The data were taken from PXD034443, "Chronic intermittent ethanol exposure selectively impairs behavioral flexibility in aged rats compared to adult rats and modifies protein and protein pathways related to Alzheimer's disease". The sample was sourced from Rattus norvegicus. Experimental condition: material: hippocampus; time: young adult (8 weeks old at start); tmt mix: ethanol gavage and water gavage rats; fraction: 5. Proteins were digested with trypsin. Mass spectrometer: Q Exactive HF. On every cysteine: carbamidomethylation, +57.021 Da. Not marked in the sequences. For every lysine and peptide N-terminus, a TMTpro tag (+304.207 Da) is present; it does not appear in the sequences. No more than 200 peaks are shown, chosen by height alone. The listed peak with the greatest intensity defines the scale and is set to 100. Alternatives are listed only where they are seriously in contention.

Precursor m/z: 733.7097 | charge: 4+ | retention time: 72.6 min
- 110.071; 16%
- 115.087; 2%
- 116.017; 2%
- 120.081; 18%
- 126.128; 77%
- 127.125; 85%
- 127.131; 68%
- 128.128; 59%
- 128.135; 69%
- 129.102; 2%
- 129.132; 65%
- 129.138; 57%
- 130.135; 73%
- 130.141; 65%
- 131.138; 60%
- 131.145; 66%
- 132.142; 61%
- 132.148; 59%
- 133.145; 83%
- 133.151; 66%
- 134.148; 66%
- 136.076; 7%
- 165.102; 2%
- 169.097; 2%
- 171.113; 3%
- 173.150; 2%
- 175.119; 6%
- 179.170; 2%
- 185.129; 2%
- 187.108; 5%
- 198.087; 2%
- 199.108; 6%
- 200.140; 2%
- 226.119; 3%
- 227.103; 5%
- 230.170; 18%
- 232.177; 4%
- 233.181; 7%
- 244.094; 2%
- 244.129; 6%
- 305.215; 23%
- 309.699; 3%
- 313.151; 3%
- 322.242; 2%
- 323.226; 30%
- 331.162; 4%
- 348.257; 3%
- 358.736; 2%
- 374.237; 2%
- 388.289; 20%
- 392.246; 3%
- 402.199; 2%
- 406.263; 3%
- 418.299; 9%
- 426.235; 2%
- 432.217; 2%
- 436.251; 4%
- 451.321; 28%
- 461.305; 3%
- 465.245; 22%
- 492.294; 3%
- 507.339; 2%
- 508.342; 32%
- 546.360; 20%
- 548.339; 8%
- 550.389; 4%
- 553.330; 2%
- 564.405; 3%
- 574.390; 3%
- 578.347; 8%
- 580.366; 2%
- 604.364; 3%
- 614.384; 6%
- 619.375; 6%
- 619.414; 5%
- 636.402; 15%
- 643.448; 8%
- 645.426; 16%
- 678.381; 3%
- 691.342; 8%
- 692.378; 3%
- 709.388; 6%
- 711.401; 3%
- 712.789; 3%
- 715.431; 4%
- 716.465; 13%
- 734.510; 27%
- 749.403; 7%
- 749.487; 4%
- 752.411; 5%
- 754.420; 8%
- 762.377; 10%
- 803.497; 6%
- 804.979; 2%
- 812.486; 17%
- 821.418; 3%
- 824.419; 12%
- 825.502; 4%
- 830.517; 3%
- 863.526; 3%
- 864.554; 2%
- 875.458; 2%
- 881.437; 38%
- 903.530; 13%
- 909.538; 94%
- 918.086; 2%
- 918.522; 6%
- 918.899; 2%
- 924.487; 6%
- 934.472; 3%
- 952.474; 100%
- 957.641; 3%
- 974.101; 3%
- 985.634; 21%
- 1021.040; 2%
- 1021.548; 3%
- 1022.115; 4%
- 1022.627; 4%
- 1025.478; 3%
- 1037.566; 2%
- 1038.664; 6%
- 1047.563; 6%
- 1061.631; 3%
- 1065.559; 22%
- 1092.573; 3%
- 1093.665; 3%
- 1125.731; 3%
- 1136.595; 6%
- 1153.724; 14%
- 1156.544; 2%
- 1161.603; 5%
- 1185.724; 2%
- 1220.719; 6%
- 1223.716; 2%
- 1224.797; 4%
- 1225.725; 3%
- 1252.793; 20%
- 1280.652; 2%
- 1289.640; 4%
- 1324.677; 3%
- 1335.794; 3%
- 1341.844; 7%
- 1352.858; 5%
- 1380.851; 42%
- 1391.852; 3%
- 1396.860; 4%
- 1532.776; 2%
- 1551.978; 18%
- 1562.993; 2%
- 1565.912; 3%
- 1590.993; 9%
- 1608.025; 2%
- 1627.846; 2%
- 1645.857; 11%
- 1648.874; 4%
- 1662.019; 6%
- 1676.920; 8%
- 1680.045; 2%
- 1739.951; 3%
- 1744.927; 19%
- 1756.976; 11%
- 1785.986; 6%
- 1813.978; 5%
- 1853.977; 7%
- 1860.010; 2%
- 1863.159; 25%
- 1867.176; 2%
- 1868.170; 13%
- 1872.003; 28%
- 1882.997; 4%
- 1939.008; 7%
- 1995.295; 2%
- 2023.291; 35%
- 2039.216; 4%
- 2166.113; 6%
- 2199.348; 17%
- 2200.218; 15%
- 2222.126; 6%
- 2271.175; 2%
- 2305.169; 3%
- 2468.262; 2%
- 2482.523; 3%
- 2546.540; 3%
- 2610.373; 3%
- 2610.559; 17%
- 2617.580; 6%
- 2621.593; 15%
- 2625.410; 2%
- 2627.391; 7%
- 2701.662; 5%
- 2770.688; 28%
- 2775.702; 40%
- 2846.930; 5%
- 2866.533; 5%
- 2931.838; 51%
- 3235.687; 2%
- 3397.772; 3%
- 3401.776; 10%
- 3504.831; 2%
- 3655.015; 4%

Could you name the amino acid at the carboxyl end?
Lysine, written K.

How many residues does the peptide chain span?
Residues: 15.

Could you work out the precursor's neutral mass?
A neutral mass of 2930.810 Da follows from (m/z − 1.00728) × 4.

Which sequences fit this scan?
TFKPAVQPLKPPTYK - confident, 99%

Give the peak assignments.
  451.32 y(1)
  614.38 y(2)
  715.43 y(3)
  812.49 y(4)
  909.54 y(5)
  1341.84 y(6)
  1551.98 y(8)
  1680.05 y(9)
  974.10 y(12)^2
  406.26 b(1)
  553.33 b(2)
  985.63 b(3)
  1153.72 b(5)
  1252.79 b(6)
  1380.85 b(7)
  1590.99 b(9)
  2023.29 b(10)
  1662.02 y(9)-H2O
  957.64 a(3)
  1125.73 a(5)
  1224.80 a(6)
  1352.86 a(7)
  1562.99 a(9)
  1995.30 a(10)
  2931.84 parent
  643.45 int. PLK
  120.08 immonium F
  136.08 immonium Y
  305.22 cleaved tag
  126.13 reporter ion
  127.13 reporter ion
  127.13 reporter ion
  128.13 reporter ion
  128.14 reporter ion
  129.13 reporter ion
  129.14 reporter ion
  130.14 reporter ion
  130.14 reporter ion
  131.14 reporter ion
  131.15 reporter ion
  132.14 reporter ion
  132.15 reporter ion
  133.15 reporter ion
  133.15 reporter ion
  134.15 reporter ion